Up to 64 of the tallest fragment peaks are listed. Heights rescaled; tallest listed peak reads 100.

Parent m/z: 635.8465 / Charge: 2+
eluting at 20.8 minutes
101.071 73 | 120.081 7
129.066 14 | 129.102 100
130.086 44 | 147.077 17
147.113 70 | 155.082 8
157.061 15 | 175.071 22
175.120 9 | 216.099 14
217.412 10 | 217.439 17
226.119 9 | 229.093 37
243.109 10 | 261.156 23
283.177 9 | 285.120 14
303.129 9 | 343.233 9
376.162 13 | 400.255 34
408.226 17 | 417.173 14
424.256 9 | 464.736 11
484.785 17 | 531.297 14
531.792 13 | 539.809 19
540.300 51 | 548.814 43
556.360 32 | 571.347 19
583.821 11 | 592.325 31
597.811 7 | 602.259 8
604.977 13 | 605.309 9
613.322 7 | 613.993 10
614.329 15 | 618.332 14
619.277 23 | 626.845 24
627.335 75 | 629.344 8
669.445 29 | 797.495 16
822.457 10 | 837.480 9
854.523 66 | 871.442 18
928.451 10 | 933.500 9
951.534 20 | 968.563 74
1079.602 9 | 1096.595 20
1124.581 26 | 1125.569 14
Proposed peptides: {"SSQNGQLRGPVK": "99%"}
Mods: none
Calculated mass: 1269.6789 Da
Mass error: -0.4 ppm
Share of listed intensity explained: 72%
Backbone bonds with an ion: 10 of 11
From protein: Probable ATP-dependent RNA helicase DDX6 (Ddx6, P54823)
Residues: 15-26
Peptide ends: one end was not made by the enzyme
Residues whose order the peaks leave open: P10-V11
Peak identities: y1 (147.113); y3 (343.233); y4 (400.255); y5 (556.360); y6 (669.445); y7 (797.495); y8 (854.523); y9 (968.563); y9^2 (484.785); y10^2 (548.814); y11^2 (592.325); b2 (175.071); b3 (303.129); b4 (417.173); b6 (602.259); b8 (871.442); b9 (928.451); b9^2 (464.736); b11 (1124.581); y1-H2O (129.102); y1-NH3 (130.086); y8-NH3 (837.480); y9-NH3 (951.534); y10-NH3 (1079.602); y10-NH3^2 (540.300); y11-NH3^2 (583.821); b2-H2O (157.061); b3-H2O (285.120); a2 (147.077); precursor-H2O^2 (626.845); precursor-NH3^2 (627.335); int. GP (155.082); int. SQ (216.099); int. QN (243.109); imm(Q) (101.071)

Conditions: Organism: Mus musculus. Sample conditions: strain: NRAS-mutated mouse melanoma cells; material: cultured melanoma cells; medium: HAM F-12 with 10% fetal bovine serum; extract: anti-ARAF immunoprecipitation, on-bead tryptic digest. The peptides result from digestion with trypsin. Spectra were acquired by HCD fragmentation; the instrument was Q Exactive HF-X.